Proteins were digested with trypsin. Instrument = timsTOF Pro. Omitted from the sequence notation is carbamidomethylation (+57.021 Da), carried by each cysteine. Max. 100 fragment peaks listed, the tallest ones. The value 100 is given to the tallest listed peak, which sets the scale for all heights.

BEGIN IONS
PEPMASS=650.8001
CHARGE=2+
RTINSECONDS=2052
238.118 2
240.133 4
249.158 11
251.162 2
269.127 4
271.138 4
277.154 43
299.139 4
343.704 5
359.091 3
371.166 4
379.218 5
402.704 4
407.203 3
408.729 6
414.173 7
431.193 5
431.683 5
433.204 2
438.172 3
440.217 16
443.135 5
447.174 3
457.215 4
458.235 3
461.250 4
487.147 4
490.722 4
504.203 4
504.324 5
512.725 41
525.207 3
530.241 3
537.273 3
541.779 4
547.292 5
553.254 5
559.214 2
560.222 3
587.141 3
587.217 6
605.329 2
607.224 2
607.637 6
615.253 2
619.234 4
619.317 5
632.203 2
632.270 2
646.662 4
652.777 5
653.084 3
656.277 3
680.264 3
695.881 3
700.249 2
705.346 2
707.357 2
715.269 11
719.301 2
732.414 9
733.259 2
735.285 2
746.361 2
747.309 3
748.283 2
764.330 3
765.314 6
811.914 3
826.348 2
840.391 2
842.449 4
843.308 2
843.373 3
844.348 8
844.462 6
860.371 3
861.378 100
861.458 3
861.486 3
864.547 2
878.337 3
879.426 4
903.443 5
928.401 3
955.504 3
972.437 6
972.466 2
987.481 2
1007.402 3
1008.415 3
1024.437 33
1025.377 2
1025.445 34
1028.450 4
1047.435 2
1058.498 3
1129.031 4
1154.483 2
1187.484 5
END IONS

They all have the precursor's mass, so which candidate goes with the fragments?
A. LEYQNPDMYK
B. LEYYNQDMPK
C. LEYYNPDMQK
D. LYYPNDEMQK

The answer is LYYPNDEMQK, option D.

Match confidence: 0.99
Ions assigned: 861.378 = y7, 277.154 = b2, 512.725 = y8++, 1025.445 = y8 M+1, 1024.437 = y8, 440.217 = b3, 249.158 = a2, 715.269 = internal PNDEMQ, 844.348 = y7-NH3, 587.217 = internal PNDEM, 1187.484 = y9, 431.193 = y7++, 504.203 = y8-NH3++, 1008.415 = b8-H2O, 537.273 = b4, 764.330 = y6, 1007.402 = y8-NH3, 747.309 = y6-NH3, 843.373 = y7-H2O, 1154.483 = b9, 632.270 = y5-H2O